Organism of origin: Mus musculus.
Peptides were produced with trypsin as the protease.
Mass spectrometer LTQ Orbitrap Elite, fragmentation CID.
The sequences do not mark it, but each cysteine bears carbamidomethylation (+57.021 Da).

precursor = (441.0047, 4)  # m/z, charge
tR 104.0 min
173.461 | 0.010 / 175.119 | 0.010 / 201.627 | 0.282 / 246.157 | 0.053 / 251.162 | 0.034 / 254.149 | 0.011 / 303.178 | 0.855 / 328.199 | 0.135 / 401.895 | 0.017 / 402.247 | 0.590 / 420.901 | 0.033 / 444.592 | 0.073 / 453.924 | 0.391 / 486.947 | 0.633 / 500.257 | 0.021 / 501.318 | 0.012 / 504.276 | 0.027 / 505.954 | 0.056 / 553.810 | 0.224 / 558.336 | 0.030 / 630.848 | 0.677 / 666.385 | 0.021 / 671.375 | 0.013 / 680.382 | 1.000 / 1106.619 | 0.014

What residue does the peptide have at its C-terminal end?
R, that is, arginine.

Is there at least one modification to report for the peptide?
No, nothing to report.

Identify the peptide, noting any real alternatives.
DHGFPVRVVVPGVVGAR
Match confidence: very strong

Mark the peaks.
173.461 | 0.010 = ? / 175.119 | 0.010 = y1 / 201.627 | 0.282 = y4^2 / 246.157 | 0.053 = y2 / 251.162 | 0.034 = y5^2 / 254.149 | 0.011 = int. VPG / 303.178 | 0.855 = y3 / 328.199 | 0.135 = y7^2 / 401.895 | 0.017 = b11^3 / 402.247 | 0.590 = y4 / 420.901 | 0.033 = b12^3 / 444.592 | 0.073 = ? / 453.924 | 0.391 = b13^3 / 486.947 | 0.633 = b14^3 / 500.257 | 0.021 = ? / 501.318 | 0.012 = y5 / 504.276 | 0.027 = b9^2 / 505.954 | 0.056 = b15^3 / 553.810 | 0.224 = b10^2 / 558.336 | 0.030 = y6 / 630.848 | 0.677 = b12^2 / 666.385 | 0.021 = ? / 671.375 | 0.013 = b13-H2O^2 / 680.382 | 1.000 = b13^2 / 1106.619 | 0.014 = b10

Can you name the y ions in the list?
y1, y2, y3, y4, y5, y6 and y7.

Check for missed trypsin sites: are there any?
1 left uncut: after R7.

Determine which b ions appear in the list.
b9, b10, b11, b12, b13, b14 and b15.

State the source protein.
Sulfite oxidase, mitochondrial (Suox, Q8R086), residues 361 to 377.